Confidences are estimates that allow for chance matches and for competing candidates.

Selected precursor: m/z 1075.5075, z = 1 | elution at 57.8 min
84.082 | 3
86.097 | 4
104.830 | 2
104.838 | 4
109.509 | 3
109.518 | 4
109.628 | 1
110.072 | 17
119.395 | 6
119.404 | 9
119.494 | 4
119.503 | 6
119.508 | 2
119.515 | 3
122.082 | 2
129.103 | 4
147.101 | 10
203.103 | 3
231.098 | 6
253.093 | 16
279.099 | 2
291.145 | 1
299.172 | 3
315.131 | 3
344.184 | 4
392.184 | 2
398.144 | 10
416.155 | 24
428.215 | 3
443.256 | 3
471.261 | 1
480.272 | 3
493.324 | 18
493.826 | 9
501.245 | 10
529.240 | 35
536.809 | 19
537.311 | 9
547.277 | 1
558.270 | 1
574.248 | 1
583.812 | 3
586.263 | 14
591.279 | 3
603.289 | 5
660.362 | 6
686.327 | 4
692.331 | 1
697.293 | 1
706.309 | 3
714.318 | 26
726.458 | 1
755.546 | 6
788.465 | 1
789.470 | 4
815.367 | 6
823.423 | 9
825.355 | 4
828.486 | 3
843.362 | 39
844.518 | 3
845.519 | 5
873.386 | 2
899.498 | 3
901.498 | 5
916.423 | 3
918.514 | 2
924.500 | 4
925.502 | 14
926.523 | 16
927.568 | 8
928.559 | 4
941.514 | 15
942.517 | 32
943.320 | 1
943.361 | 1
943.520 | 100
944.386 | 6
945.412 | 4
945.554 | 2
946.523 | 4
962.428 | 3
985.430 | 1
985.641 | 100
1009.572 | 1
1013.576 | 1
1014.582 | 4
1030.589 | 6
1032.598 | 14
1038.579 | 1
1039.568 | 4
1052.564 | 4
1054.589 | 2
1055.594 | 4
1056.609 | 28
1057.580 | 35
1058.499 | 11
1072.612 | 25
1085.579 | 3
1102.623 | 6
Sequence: HDYLGQETL (almost certain)
Modifications: none
Theoretical neutral mass: 1074.4982 Da
Precursor mass error: +1.9 ppm
Bond coverage: 6 of 8
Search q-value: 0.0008
Species: Homo sapiens
Residues whose order the peaks leave open: H1-D2, T8-L9
Labelled peaks: y5 (547.277), y6 (660.362), y7 (823.423), b2 (253.093), b3 (416.155), b4 (529.240), b5 (586.263), b6 (714.318), b7 (843.362), y3-H2O (344.184), b6-NH3 (697.293), b7-H2O (825.355), a4 (501.245), a5 (558.270), a6 (686.327), a7 (815.367), parent-NH3 (1058.499), internal LGQ (299.172), internal GQE (315.131), internal DYL (392.184), internal LGQE (428.215), L/I immonium (86.097), H immonium (110.072)

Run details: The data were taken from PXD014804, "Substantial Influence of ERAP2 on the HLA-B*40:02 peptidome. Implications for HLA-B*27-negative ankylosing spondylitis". Sample species: Homo sapiens. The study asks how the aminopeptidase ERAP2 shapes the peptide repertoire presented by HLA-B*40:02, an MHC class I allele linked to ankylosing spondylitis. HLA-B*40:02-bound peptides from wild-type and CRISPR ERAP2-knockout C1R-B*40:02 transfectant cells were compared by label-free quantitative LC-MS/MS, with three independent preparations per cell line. Sample conditions: strain: HMy2.C1R transfected with HLA-B*40:02; material: B lymphoblastoid cells; extract: HLA class I-bound peptides (W6/32 immunoaffinity, acid elution). Keep in mind that nobody digested this sample with a protease before measuring it. Instrument: Q Exactive, HCD.